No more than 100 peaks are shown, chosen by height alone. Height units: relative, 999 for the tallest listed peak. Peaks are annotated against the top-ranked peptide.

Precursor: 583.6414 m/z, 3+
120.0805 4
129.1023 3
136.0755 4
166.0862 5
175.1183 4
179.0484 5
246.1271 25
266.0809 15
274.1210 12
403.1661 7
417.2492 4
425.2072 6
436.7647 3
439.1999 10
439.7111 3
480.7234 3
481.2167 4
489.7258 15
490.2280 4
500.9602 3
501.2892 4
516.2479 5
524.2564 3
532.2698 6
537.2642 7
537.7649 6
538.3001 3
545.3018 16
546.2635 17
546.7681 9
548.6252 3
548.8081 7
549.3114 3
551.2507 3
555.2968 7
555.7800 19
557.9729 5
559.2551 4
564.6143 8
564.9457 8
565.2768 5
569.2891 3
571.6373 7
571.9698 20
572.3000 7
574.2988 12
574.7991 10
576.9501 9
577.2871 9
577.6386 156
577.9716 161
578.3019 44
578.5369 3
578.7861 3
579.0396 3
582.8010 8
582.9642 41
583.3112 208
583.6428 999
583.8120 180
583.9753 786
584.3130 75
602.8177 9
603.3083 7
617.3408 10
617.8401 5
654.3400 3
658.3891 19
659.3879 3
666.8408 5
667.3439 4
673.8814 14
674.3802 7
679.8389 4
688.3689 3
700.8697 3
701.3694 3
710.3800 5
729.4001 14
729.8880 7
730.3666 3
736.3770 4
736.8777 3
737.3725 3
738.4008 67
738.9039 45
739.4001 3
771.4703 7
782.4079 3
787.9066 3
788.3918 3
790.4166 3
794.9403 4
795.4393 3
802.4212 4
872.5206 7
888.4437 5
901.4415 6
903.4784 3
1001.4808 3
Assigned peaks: 175.1183 y1, 417.2492 y3, 545.3018 y4, 658.3891 y5, 771.4703 y6, 872.5206 y7, 436.7647 y7^2, 548.8081 y9^2, 617.3408 y10^2, 673.8814 y11^2, 738.4008 y12^2, 794.9403 y13^2, 274.1210 b2, 403.1661 b3, 516.2479 b4, 439.1999 b7^2, 489.7258 b8^2, 546.2635 b9^2, 602.8177 b10^2, 666.8408 b11^2, 787.9066 b13^2, 729.4001 y12-H2O^2, 729.8880 y12-NH3^2, 480.7234 b8-H2O^2, 537.2642 b9-H2O^2, 246.1271 a2, 577.6386 parent-H2O^3, 583.6428 parent^3, 490.2280 b8^2 isotope, 537.7649 b9-H2O^2 isotope, 546.7681 b9^2 isotope, 549.3114 y9^2 isotope, 577.9716 parent-H2O^3 isotope, 578.3019 parent-H2O^3 2nd isotope, 583.9753 parent^3 isotope, 584.3130 parent^3 2nd isotope, 617.8401 y10^2 isotope, 659.3879 y5 isotope, 667.3439 b11^2 isotope, 674.3802 y11^2 isotope, 738.9039 y12^2 isotope, 739.4001 y12^2 2nd isotope, 795.4393 y13^2 isotope
Call: C[Carbamidomethyl]IELHSHTLIQLER
Certainty: secure
Lower-ranked matches: none close
Precursor error: -0.9 ppm; Backbone bonds with an ion: 11 of 13; Measured neutral mass: 1747.902 Da

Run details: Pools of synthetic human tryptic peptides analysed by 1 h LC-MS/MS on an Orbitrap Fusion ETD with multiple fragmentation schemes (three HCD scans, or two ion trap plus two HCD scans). The sample: run type: standard. The technique used to fragment the peptides was HCD. The sample consists of synthetic peptides.